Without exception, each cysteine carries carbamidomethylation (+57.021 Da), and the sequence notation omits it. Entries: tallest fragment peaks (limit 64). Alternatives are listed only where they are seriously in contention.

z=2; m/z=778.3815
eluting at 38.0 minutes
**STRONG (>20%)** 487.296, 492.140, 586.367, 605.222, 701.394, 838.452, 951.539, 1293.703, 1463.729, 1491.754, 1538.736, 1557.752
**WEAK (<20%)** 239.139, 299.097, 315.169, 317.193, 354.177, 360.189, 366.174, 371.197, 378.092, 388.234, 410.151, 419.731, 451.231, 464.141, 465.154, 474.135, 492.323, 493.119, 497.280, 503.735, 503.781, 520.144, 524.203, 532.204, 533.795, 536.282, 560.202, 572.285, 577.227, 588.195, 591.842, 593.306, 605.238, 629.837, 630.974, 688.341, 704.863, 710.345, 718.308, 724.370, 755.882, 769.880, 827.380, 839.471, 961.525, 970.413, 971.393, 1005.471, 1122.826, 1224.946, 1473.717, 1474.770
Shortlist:
- M[+15.9949]DDNLLHDVVAAAR (confidence 0.99)
Chemical formula: C64H106N20O23S | Precursor mass error: +1.5 ppm | Intensity explained: 41% | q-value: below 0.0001 | Observed mass: 1554.748 Da | Stretches of unproven order: A12-R14
What each peak is: 317.193 -> y(3), 378.092 -> b(3), 388.234 -> y(4), 419.731 -> y(8)²⁺, 451.231 -> HDVV internal, 464.141 -> a(4), 474.135 -> b(4)-H2O, 487.296 -> y(5), 492.140 -> b(4), 577.227 -> a(5), 586.367 -> y(6), 588.195 -> b(5)-NH3, 605.222 -> b(5), 701.394 -> y(7), 704.863 -> y(13)²⁺, 718.308 -> b(6), 838.452 -> y(8), 951.539 -> y(9), 1005.471 -> b(9)-CH4SO, 1293.703 -> y(12)

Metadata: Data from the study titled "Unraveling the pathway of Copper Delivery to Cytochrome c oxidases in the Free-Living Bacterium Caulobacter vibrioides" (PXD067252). Taxon: Caulobacter vibrioides NA1000. Sample conditions: strain: NA1000; material: whole cells. The digest was prepared with trypsin. The experiment used timsTOF Pro as its mass spectrometer.